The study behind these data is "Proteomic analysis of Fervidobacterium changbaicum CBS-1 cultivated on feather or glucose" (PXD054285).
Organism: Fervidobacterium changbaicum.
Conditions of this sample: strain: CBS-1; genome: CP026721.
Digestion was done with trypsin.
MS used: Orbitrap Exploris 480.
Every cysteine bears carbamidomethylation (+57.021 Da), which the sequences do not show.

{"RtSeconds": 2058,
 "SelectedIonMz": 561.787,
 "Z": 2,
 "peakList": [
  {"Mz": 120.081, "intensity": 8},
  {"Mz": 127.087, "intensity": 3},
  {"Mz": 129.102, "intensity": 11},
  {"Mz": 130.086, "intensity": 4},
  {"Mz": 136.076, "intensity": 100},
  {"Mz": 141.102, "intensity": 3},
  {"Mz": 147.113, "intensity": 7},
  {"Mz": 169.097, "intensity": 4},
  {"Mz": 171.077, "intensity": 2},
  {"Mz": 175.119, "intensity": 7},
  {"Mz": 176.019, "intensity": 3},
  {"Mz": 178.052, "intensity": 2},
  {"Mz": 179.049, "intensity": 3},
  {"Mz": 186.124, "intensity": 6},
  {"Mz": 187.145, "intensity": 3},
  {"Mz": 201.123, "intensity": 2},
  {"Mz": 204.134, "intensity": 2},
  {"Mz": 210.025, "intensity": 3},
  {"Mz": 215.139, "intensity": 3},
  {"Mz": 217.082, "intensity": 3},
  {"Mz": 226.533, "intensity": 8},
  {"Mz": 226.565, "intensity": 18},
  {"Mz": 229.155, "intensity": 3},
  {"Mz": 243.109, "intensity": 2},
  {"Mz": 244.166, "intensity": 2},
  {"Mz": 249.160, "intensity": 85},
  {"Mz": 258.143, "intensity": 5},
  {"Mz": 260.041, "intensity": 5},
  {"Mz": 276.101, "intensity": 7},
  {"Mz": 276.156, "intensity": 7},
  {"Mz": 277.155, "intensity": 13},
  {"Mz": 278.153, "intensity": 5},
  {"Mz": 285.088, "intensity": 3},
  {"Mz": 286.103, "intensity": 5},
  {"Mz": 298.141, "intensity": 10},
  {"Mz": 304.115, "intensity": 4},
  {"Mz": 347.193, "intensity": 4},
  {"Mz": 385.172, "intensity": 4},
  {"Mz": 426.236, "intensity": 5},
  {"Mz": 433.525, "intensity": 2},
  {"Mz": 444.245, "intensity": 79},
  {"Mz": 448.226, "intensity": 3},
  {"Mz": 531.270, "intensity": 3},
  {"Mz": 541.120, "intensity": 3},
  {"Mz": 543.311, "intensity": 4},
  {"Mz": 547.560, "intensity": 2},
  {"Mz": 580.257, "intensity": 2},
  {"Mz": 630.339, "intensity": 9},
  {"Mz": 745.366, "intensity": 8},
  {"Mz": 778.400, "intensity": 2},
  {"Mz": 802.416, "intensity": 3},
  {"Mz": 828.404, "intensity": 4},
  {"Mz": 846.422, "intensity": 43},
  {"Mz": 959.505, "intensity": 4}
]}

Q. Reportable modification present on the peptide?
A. No, nothing to report.

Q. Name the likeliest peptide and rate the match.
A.
  YITDSVPAEK (prob. 99%)

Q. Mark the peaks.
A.
Y immonium 136.076
a2+ 249.160
y4+ 444.245
y8+ 846.422
b2+ 277.155
y1-H2O+ 129.102
int. PAE 298.141
y6+ 630.339
y7+ 745.366
y1+ 147.113
y2+ 276.156
int. TDS-H2O 286.103
y4-H2O+ 426.236
y2-H2O+ 258.143
int. PA 169.097
y8-H2O+ 828.404
y5+ 543.311
y3+ 347.193
int. TDS 304.115
y9+ 959.505
y1-NH3+ 130.086
int. IT 215.139
int. IT-CO 187.145
int. PA-CO 141.102
int. TD 217.082
b5+ 580.257

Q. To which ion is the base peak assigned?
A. The peak at m/z 136.076 is Y immonium: the immonium ion of tyrosine.

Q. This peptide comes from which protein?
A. 4Fe-4S dicluster domain-containing protein (CBS1_07675, A0ABX5QT49), residues 279 to 288.

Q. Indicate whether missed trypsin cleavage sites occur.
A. None.

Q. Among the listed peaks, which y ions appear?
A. y1, y2, y3, y4, y5, y6, y7, y8 and y9.